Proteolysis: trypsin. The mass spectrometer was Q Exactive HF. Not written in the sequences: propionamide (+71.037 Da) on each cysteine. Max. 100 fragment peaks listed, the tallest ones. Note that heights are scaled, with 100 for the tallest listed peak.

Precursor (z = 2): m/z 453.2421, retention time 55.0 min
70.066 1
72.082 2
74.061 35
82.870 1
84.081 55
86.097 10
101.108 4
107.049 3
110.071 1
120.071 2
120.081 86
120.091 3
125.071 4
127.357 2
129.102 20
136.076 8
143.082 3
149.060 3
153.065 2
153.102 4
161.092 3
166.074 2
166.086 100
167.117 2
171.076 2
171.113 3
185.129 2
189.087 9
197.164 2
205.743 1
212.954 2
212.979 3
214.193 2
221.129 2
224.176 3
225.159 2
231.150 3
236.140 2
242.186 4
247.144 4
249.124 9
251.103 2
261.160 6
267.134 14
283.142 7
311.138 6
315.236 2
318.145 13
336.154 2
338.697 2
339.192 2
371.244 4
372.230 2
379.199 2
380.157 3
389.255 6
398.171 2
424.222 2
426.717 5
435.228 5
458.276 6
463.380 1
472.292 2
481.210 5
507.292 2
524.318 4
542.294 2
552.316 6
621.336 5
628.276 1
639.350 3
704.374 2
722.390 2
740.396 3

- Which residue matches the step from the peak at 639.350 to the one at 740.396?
  The gap amounts to 101.046; the matching residue is threonine (T) at residue mass 101.048.

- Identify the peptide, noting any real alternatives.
    KLFYSTF (secure, 98%)

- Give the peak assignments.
  immonium T at 74.061; immonium K-17 at 84.081; immonium L/I at 86.097; a(1) at 101.108; immonium F at 120.081; immonium Y at 136.076; internal ST-28 at 161.092; y(1) at 166.086; internal ST-18 at 171.076; internal ST at 189.087; a(2) at 214.193; b(2)-18 at 224.176; b(2)-17 at 225.159; b(2) at 242.186; y(2)-18 at 249.124; internal YS at 251.103; internal LF at 261.160; y(2) at 267.134; internal FY-28 at 283.142; internal FY at 311.138; y(3)-18 at 336.154; b(3)-18 at 371.244; b(3)-17 at 372.230; internal FYS-18 at 380.157; b(3) at 389.255; internal FYS at 398.171; internal LFY at 424.222; b(4) at 552.316; b(5)-18 at 621.336; b(5) at 639.350; b(6)-18 at 722.390; b(6) at 740.396

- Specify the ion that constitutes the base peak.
  Ion: y(1). m/z: 166.086. Corresponds to the last residue (F), charge 1+.

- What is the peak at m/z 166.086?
  The peak at m/z 166.086 comes from y(1), that is, the last residue (F), charge 1+.

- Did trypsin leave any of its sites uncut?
  The count is 1, after K1.

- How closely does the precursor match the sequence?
  Referenced to the computed m/z of 453.2420, the error is +0.2 ppm.